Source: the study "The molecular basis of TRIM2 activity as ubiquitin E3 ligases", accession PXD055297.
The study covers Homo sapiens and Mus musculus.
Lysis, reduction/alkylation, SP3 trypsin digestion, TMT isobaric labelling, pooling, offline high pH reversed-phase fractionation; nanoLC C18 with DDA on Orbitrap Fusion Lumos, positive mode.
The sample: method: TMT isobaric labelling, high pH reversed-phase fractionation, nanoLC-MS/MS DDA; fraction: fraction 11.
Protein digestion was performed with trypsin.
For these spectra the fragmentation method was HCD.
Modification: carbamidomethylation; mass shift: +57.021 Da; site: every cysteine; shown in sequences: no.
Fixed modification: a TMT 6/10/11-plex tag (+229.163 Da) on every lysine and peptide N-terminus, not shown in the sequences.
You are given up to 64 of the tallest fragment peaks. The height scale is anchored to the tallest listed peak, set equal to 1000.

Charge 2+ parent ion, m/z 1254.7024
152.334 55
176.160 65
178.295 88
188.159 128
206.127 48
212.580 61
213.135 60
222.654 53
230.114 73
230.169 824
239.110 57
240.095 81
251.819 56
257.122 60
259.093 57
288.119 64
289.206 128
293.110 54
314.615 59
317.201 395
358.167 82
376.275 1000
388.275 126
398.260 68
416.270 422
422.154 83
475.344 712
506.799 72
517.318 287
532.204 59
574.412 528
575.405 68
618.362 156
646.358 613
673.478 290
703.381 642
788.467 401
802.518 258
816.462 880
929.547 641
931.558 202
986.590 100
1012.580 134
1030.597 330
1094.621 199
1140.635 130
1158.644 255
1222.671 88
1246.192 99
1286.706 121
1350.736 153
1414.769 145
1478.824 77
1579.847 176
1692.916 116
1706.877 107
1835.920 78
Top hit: SVTEGLLTQQQYEEVVVK, 0.99
Modifications: only the fixed ones; Elemental formula: C106[13C]8H188N24[15N]2O36; Intensity explained: 90%; Species: Mus musculus; Stretches of unproven order: none
Fragment annotation:
  376.275 y1 +K
  475.344 y2 +V
  574.412 y3 +V
  673.478 y4 +V
  802.518 y5 +E
  931.558 y6 +E
  1094.621 y7 +Y
  1222.671 y8 +Q
  1350.736 y9 +Q
  1579.847 y11 +TQ
  1692.916 y12 +L
  317.201 b1 +S
  416.270 b2 +V
  517.318 b3 +T
  646.358 b4 +E
  703.381 b5 +G
  816.462 b6 +L
  929.547 b7 +L
  1030.597 b8 +T
  1158.644 b9 +Q
  1286.706 b10 +Q
  1414.769 b11 +Q
  1706.877 b13 +YE
  1835.920 b14 +E
  398.260 b2-H2O
  1012.580 b8-H2O
  1140.635 b9-H2O
  289.206 a1
  388.275 a2
  618.362 a4
  788.467 a6
  1246.192 precursor-NH3++
  230.114 int. TQ
  257.122 int. QQ
  259.093 int. EE
  288.119 int. TEG
  293.110 int. YE
  422.154 int. YEE
  230.169 whole tag